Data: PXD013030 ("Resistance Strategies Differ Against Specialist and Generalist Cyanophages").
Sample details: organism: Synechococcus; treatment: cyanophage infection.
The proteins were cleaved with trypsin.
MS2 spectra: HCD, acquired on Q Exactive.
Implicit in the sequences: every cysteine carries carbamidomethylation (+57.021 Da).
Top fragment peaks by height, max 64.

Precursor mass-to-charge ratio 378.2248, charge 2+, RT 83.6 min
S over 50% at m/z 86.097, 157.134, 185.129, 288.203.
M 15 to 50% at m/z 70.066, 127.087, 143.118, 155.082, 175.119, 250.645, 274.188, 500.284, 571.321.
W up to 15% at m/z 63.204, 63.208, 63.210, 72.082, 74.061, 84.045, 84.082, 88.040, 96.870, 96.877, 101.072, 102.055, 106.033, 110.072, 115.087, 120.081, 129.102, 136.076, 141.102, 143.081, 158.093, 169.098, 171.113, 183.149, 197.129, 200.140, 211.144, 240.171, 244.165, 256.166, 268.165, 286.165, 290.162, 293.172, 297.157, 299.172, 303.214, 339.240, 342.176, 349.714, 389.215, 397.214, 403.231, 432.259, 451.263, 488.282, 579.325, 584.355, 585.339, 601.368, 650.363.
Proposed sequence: ALAPDLR
Probability: 0.95
Modifications: none
Molecular formula: C33H58N10O10
Precursor mass error: +1.7 ppm
Matched intensity: 60%
Backbone bonds with an ion: 5 of 6
Neutral mass: 754.435 Da
Annotation:
Imm-L/I: 86.097
a2: 157.134
b2: 185.129
y2: 288.203
y5: 571.321
y4++: 250.645
y4: 500.284
Imm-P: 70.066
y1: 175.119
y5++: 286.165
y3: 403.231
b3: 256.166
internal AP-CO: 141.102
Imm-D: 88.040
internal AP: 169.098
y1-NH3: 158.093